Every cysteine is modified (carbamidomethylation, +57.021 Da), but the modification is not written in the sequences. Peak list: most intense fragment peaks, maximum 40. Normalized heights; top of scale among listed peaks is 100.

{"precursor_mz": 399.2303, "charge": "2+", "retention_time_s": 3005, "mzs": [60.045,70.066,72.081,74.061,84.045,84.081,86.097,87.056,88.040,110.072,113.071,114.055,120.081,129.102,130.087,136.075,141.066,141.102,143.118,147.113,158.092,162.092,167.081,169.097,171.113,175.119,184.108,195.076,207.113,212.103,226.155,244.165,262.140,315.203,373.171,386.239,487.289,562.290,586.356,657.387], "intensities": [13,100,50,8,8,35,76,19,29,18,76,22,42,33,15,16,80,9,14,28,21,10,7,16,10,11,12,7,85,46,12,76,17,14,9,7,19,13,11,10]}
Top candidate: (carb)-PAVTAAPK
Match probability: 0.99
Close rivals: none
Chemical formula: C35H60N10O11 | Taxon: Homo sapiens
Fragment assignments: 70.07 [imm. P] | 72.08 [imm. V] | 74.06 [imm. T] | 84.08 [imm. K-NH3] | 113.07 [a1] | 129.10 [y1-H2O] | 130.09 [y1-NH3] | 141.07 [b1] | 141.10 [int. AP-CO] | 143.12 [int. AV-CO] | 147.11 [y1] | 169.10 [int. AP] | 171.11 [int. AV] | 184.11 [a2] | 212.10 [b2] | 226.16 [y2-H2O] | 244.17 [y2] | 315.20 [y3] | 386.24 [y4] | 487.29 [y5] | 586.36 [y6] | 657.39 [y7]

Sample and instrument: The sample derives from Homo sapiens. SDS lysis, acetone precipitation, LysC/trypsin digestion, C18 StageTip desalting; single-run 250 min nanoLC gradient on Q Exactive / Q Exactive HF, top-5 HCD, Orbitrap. The proteins had been digested by trypsin. Peptide fragmentation: HCD.